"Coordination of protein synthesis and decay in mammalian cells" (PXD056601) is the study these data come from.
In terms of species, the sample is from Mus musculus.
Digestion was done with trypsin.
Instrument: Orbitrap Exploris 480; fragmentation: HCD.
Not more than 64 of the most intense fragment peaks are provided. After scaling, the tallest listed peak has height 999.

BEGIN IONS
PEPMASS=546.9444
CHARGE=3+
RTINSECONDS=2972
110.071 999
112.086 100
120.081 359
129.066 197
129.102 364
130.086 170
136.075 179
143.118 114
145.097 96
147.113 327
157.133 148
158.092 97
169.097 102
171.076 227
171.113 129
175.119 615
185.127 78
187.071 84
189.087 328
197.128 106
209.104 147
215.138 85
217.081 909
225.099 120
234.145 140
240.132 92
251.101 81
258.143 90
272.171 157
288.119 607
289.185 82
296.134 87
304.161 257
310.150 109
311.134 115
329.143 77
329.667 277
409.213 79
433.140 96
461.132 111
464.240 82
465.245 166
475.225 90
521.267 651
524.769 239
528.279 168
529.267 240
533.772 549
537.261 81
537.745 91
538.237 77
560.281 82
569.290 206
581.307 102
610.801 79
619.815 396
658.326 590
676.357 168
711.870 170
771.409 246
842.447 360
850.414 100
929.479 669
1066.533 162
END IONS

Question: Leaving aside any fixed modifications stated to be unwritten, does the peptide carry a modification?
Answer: No.

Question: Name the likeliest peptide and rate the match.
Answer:
- TDALTAHSAIHGTTSR | 99%

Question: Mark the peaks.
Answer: 110.07: immonium H, 112.09: immonium R-NH3, 157.13: AL-CO internal, 158.09: y1-NH3, 175.12: y1, 185.13: AL internal, 187.07: DA internal, 189.09: a2, 197.13: LT-H2O internal, 209.10: AH internal, 215.14: LT internal, 217.08: b2, 225.10: HS internal, 288.12: b3, 296.13: AHS internal, 310.15: TAH internal, 329.67: y6++, 465.25: y9++, 521.27: y5, 524.77: y10-H2O++, 533.77: y10++, 560.28: y11-H2O++, 569.29: y11++, 619.82: y12++, 658.33: y6, 676.36: y13++, 711.87: y14++, 771.41: y7, 842.45: y8, 929.48: y9, 1066.53: y10